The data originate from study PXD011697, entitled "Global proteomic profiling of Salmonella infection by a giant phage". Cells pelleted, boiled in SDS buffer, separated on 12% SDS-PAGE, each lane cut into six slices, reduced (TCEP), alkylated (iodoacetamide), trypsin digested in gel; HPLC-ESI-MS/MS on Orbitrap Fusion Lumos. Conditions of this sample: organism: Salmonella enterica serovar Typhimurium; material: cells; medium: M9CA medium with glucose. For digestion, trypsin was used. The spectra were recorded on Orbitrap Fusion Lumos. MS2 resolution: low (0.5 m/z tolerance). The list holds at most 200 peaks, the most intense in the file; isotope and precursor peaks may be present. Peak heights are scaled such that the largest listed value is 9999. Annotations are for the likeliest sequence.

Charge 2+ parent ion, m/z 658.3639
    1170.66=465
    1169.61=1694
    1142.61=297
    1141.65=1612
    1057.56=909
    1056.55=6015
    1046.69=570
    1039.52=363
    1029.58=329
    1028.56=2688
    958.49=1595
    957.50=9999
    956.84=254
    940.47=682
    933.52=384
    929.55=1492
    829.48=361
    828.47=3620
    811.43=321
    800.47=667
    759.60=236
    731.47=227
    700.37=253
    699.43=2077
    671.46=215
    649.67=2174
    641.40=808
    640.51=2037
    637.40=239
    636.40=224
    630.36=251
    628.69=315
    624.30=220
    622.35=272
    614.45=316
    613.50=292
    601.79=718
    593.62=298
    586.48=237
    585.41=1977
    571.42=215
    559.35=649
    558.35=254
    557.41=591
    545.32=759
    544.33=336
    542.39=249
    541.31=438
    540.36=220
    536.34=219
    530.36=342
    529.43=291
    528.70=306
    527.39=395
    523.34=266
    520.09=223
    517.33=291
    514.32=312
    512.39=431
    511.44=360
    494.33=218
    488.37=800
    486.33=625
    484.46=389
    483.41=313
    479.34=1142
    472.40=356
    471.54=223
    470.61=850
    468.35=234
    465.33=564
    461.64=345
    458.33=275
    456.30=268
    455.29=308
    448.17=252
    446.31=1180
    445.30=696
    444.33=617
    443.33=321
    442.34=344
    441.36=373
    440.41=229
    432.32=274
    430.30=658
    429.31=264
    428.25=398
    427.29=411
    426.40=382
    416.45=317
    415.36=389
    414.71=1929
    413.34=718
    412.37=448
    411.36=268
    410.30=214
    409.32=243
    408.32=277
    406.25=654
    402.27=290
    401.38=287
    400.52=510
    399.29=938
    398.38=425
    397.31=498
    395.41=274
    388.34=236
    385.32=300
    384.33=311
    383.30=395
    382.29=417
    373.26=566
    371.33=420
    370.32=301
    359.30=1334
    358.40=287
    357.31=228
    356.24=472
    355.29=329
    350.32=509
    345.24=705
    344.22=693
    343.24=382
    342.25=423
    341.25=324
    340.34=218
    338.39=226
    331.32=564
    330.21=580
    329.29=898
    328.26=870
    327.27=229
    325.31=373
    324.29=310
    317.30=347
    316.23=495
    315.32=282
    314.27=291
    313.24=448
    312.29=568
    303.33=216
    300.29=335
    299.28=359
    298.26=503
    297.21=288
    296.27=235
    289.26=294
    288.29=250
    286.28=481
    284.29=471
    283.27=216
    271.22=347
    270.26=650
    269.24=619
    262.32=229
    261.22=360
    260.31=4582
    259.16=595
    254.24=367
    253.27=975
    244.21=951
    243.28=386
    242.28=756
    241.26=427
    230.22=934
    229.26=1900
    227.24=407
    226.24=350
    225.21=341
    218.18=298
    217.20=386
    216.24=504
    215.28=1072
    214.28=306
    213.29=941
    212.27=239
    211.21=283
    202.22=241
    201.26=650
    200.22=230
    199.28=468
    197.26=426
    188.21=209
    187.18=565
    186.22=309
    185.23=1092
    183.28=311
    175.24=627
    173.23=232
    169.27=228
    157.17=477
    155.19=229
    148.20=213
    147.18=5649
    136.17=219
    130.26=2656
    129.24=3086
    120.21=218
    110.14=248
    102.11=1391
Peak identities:
y1 +K: 147.18
y2 +I: 260.31
y3 +V: 359.30
y4 +E: 488.37
y6 +NE: 731.47
b2 +RE: 286.28
b3 +L: 399.29
b4 +S: 486.33
b5 +V: 585.41
b6 +N: 699.43
b7 +E: 828.47
b7++: 414.71
b8 +E: 957.50
b8++: 479.34
b9 +V: 1056.55
b10 +I: 1169.61
b3-NH3: 382.29
b4-H2O: 468.35
b7-NH3: 811.43
b8-NH3: 940.47
b9-NH3: 1039.52
a1: 129.24
a4: 458.33
a8: 929.55
a9: 1028.56
y10-H2O or a10: 1141.65
p-H2O++: 649.67
b5 13C: 586.48
b6 13C: 700.37
b7 13C: 829.48
b8 13C: 958.49
b9 13C: 1057.56
b10 13C: 1170.66
Sequence: RELSVNEEVIK - 95%
PTMs: none
Intensity explained: 45%
Bond coverage: 9 of 10
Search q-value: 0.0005
Order not shown by the fragments: R1-E2